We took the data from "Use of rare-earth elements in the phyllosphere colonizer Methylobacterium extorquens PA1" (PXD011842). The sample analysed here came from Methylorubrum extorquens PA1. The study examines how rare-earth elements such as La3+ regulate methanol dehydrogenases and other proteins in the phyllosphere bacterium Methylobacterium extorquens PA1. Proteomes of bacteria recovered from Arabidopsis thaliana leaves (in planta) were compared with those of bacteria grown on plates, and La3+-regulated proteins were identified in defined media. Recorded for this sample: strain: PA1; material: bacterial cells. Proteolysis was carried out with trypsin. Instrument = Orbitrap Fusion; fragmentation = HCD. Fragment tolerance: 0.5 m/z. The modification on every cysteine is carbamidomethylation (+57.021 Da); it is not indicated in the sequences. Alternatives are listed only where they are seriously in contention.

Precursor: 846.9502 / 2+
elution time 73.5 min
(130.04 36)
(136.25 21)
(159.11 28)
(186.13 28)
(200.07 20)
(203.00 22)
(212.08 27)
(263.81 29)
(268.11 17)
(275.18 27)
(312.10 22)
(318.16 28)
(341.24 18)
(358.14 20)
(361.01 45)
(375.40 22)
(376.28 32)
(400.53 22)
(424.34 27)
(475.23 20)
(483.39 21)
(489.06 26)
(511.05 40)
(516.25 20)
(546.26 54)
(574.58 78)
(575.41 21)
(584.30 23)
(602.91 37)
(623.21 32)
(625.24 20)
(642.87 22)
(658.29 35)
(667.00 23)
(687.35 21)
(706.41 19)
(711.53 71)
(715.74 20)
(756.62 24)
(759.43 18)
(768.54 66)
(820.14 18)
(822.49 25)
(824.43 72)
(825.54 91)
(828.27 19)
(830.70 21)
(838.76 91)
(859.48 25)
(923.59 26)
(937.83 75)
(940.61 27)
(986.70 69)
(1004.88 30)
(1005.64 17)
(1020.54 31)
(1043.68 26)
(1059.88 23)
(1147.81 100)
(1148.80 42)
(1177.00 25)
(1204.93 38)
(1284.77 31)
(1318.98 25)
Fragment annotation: 275.18 is y2; 376.28 is y3; 475.23 is y4; 711.53 is y6; 824.43 is y7; 937.83 is y8; 1147.81 is y10; 1204.93 is y11; 602.91 is y11(2+); 667.00 is y12(2+); 159.11 is b1; 361.01 is b3; 489.06 is b4; 546.26 is b5; 625.24 is b6-H2O; 574.58 is y5 or y10(2+); 1148.80 is y10+i
Match: [Carbamyl]-DSDQGPILLHVVTQK
Probability correct: 85%
Other contenders: none of these, probability 15%
Mods: carbamylation on the N-terminus
Formula: C73H121N21O25
Monoisotopic mass: 1691.8842 Da
Error: +0.9 ppm
Intensity explained: 37%
Source protein: 1-deoxy-D-xylulose-5-phosphate synthase (dxs, A0A2N9ATQ0)
Organism: Methylorubrum extorquens
Order taken from the database: S2-D3, P6-I7, H10-V11, Q14-K15